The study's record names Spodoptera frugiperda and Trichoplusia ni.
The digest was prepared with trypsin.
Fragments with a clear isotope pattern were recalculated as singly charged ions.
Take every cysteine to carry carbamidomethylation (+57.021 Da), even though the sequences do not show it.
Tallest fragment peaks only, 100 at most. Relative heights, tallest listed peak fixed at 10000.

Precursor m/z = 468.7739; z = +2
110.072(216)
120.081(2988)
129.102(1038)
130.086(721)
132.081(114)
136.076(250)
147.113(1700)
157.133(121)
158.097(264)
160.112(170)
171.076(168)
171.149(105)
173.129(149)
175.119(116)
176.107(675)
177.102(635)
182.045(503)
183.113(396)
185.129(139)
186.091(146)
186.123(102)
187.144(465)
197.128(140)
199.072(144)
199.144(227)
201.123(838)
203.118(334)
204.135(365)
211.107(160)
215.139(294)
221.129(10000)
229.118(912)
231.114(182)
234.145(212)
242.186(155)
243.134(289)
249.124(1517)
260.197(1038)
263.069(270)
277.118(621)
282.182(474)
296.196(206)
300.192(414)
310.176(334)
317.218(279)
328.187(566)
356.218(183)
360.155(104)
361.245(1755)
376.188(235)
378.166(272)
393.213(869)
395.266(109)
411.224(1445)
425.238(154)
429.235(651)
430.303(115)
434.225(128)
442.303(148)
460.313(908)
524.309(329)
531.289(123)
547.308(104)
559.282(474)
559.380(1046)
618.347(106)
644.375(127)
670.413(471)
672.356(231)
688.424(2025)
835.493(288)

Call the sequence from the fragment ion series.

Precursor m/z 468.7739, charge 2+, neutral mass 935.533 Da.

Reading the y ions from the C-terminus, with water plus a proton (19.018) as the start:
y1 147.113: +128.095 = K
y2 260.197: +113.084 = L/I
y3 361.245: +101.048 = T
y4 460.313: +99.068 = V
y5 559.380: +99.067 = V
y6 688.424: +129.044 = E
y7 835.493: +147.069 = F
From: last y ion; to: whole peptide (MH+); difference: 101.05 = T

b series (read from the N-terminus; start 1.007, a proton):
b2 249.124: +248.117 = perhaps F + T (order unknown)
b3 378.166: +129.042 = E

Result: TFEVVTIK, 935.533 Da (calculated). Telling L from I takes more than these masses.

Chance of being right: 99%
Explained peaks:
y1 147.113
y2 260.197
y3 361.245
y4 460.313
y5 559.380
y6 688.424
y7 835.493
b2 249.124
b3 378.166
y1-H2O 129.102
y1-NH3 130.086
y2-H2O 242.186
y4-H2O 442.303
y6-H2O 670.413
b2-H2O 231.114
b3-H2O 360.155
a2 221.129
internal-VV-CO 171.149
internal-VT-CO 173.129
internal-VT-H2O 183.113
internal-TI-CO 187.144
internal-TI-H2O 197.128
internal-VV 199.144
internal-VT 201.123
internal-EV-H2O 211.107
internal-TI 215.139
internal-EV 229.118
internal-FE 277.118
internal-VVT-H2O 282.182
internal-VVT 300.192
internal-EVV-H2O 310.176
internal-EVV 328.187
internal-FEV 376.188
internal-EVVT 429.235
immonium F 120.081